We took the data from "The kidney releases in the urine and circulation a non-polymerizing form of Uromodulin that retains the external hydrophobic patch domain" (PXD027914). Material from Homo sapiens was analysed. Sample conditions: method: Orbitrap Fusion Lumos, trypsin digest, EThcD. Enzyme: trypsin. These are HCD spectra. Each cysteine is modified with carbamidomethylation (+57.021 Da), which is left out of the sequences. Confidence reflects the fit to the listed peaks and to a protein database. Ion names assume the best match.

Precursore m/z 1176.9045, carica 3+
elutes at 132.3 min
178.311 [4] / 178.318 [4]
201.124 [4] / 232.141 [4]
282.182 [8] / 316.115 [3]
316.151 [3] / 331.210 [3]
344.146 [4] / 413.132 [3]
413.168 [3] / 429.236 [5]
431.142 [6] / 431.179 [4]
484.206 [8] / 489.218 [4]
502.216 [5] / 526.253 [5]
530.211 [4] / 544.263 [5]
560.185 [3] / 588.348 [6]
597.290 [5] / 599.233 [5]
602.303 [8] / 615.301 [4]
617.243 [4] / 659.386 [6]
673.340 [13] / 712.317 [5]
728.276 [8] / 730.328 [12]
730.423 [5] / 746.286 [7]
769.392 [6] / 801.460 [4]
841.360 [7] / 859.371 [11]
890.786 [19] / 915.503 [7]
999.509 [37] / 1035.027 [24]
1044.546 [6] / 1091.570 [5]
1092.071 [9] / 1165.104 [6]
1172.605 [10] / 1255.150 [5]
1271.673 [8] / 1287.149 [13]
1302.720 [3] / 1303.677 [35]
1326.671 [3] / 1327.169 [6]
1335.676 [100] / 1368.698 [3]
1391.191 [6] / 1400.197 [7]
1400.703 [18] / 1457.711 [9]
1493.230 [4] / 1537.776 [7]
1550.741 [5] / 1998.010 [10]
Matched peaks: 201.124 is b2 | 232.141 is y2 | 282.182 is b3-H2O | 316.115 is int EDA | 316.151 is int SVE | 331.210 is y3 | 344.146 is int VED | 413.168 is int ADEP | 429.236 is b4 | 431.142 is int EDAD | 431.179 is int SVED | 489.218 is int PPM(ox)F | 526.253 is b5-H2O | 544.263 is b5 | 588.348 is y6 | 597.290 is b6-H2O | 602.303 is int PPM(ox)FL | 615.301 is b6 | 659.386 is y7 | 673.340 is int PPM(ox)FLA | 712.317 is b7-H2O | 730.328 is b7 | 730.423 is y8 | 769.392 is y15 2+ | 801.460 is y9 | 841.360 is b8-H2O | 859.371 is b8 | 915.503 is y10 | 999.509 is y19 2+ | 1035.027 is y20 2+ | 1044.546 is y11 | 1091.570 is y21 2+ | 1092.071 is y21 2+ isotope | 1165.104 is y22 2+ | 1172.605 is y12 | 1255.150 is y24-CH4SO 2+ | 1271.673 is y13 | 1287.149 is y24 2+ | 1303.677 is y25-CH4SO 2+ | 1326.671 is y25-H2O 2+ | 1327.169 is y25-NH3 2+ | 1335.676 is y25 2+ | 1391.191 is y26-H2O 2+ | 1400.197 is y26 2+ | 1400.703 is y26 2+ isotope | 1457.711 is y27 2+ | 1493.230 is y28 2+ | 1537.776 is y15 | 1550.741 is y29 2+ | 1998.010 is y19
Interpretation: ISVEDADEPPM(ox)FLAPSYIHEVQENAAAGTVVGR
Confidence in the match: very high
PTMs: oxidation on M11
Explained intensity: 86%
Bond coverage: 22 of 32
Source protein: Cadherin-11 (CDH11, P55287)
Residues: 372-404
Species: Homo sapiens
Measured neutral mass: 3527.692 Da
Residues whose order the peaks leave open: I1-S2, V3-E4, P10-M11, P15-I18, H19-E20, G28-V30, G32-R33